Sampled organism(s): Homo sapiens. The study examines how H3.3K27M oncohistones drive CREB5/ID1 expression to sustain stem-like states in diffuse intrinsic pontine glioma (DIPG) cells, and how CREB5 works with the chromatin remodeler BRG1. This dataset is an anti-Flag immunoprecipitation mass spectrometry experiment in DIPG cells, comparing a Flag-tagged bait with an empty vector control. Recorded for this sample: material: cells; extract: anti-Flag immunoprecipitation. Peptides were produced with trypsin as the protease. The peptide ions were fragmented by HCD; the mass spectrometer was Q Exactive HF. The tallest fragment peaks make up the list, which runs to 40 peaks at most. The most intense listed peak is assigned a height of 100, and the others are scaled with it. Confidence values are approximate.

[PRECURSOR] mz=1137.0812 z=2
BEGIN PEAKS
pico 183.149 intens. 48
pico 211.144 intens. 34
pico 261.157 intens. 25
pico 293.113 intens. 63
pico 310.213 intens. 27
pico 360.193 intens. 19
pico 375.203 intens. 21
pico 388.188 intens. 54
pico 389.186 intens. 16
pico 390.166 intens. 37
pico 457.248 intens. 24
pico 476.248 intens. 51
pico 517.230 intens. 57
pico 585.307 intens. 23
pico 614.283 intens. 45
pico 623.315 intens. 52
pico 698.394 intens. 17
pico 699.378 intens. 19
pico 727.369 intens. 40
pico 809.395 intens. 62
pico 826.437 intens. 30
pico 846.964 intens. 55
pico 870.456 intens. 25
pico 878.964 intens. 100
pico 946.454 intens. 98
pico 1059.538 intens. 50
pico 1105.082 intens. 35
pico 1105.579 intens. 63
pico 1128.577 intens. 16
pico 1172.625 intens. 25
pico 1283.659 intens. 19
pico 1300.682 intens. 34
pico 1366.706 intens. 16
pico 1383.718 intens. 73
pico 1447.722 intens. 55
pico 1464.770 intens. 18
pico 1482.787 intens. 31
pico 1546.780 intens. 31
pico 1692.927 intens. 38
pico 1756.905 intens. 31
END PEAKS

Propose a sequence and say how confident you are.
  [Gln->pyro-Glu]-QLYEPLVM[Oxidation]QLIHWFTNNK (confidence 99%)

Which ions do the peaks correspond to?
y2	261.157
y3	375.203
y4	476.248
y5	623.315
y6	809.395
y7	946.454
y8	1059.538
y9	1172.625
y10	1300.682
y11	1447.722
y12	1546.780
y14^2+	878.964
b3	388.188
b4	517.230
b5	614.283
b6	727.369
b7	826.437
b12	1464.770
y10-NH3	1283.659
y11-CH4SO	1383.718
y12-CH4SO	1482.787
y14-CH4SO	1692.927
y14-CH4SO^2+	846.964
y14-NH3^2+	870.456
a3	360.193
p-CH4SO^2+	1105.082
int(PL-CO)	183.149
int(PL)	211.144
int(YE)	293.113
int(PLV)	310.213
int(M[Oxidation]QL)	389.186
int(YEP)	390.166
int(PLVM[Oxidation])	457.248
int(PLVM[Oxidation]Q)	585.307
int(PLVM[Oxidation]QL)	698.394
p-CH4SO^2+ 13C	1105.579

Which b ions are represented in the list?
b3, b4, b5, b6, b7 and b12.

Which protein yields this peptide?
DNA-dependent protein kinase catalytic subunit (PRKDC, P78527), residues 982 to 999.

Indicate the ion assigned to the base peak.
It is y14^2+ at m/z 878.964: the last 14 residues (PLVMQLIHWFTNNK), charge 2+.

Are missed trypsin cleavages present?
No missed sites.